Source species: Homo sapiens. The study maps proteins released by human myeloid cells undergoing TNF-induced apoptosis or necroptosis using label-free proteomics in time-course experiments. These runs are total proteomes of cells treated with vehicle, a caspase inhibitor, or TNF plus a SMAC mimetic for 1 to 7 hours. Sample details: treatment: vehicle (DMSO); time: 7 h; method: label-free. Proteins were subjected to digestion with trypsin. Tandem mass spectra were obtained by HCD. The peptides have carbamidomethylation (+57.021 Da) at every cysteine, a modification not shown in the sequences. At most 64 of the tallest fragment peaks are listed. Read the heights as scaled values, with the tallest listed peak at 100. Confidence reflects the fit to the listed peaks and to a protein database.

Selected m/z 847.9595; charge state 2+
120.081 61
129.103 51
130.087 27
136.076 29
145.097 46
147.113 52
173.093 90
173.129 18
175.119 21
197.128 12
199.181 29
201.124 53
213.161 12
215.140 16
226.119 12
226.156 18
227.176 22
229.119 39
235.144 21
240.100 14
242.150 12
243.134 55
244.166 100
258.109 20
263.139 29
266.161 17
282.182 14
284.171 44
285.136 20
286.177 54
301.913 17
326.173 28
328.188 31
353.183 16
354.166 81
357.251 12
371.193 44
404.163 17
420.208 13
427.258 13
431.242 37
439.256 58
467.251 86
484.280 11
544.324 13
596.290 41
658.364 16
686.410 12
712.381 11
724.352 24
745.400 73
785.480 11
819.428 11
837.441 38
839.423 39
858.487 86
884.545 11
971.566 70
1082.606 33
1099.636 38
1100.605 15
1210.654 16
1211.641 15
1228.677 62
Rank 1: [-17.0265]-QEIIEQLLSNIFHK, probability 99%
Precursor error: +0.3 ppm
Matched intensity: 67%
Bond coverage: 11 of 13
Taxon: Homo sapiens
Observed mass: 1693.904 Da
Residues the ladder does not order: Q1-I3
Fragment assignments: {"120.08": "immonium F", "129.10": "y1-H2O", "130.09": "y1-NH3", "147.11": "y1", "173.13": "internal-LS-CO", "199.18": "internal-II-CO", "201.12": "internal-LS", "215.14": "internal-EI-CO", "227.18": "internal-II", "240.10": "internal-EQ-H2O", "242.15": "internal-QL", "243.13": "internal-EI", "258.11": "internal-EQ", "266.16": "y2-H2O", "284.17": "y2", "285.14": "internal-FH", "326.17": "a3", "353.18": "internal-IEQ-H2O", "354.17": "b3", "371.19": "internal-IEQ", "431.24": "y3", "439.26": "a4", "467.25": "b4", "484.28": "internal-IIEQ", "544.32": "y4", "596.29": "b5", "658.36": "y5", "724.35": "b6", "745.40": "y6", "819.43": "b7-H2O", "837.44": "b7", "858.49": "y7", "971.57": "y8", "1082.61": "y9-NH3", "1099.64": "y9", "1210.65": "y10-H2O", "1211.64": "y10-NH3", "1228.68": "y10"}